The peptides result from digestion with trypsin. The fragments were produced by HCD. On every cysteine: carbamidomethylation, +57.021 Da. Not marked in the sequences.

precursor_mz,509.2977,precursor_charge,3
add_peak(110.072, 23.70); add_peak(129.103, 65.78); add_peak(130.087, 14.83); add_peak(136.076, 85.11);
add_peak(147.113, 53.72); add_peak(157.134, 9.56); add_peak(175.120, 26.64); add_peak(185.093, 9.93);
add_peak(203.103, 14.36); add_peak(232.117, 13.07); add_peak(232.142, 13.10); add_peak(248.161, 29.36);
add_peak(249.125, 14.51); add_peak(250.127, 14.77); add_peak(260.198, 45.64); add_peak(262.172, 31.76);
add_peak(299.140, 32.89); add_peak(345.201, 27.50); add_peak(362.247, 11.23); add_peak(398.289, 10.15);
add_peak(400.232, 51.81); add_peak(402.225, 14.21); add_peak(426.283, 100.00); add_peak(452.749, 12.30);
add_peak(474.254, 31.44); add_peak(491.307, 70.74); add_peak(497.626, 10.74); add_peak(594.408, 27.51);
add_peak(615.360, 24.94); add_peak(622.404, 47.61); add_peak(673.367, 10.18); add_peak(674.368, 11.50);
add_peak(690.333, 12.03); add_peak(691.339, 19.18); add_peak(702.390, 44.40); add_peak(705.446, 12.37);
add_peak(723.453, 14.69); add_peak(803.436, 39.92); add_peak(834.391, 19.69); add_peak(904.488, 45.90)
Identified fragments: 175.120 [y1] | 400.232 [y3] | 615.360 [y5] | 702.390 [y6] | 803.436 [y7] | 402.225 [y7(2+)] | 904.488 [y8] | 452.749 [y8(2+)] | 426.283 [b4] | 262.172 [b5(2+)] | 622.404 [b6] | 723.453 [b7] | 705.446 [b7-18] | 398.289 [a4] | 594.408 [a6]
Hits:
#1 RGVLPVTTSSKPQR	confident
Monoisotopic mass: 1524.8736 Da | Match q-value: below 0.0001 | Stretches of unproven order: R1-L4, S10-K11, P12-Q13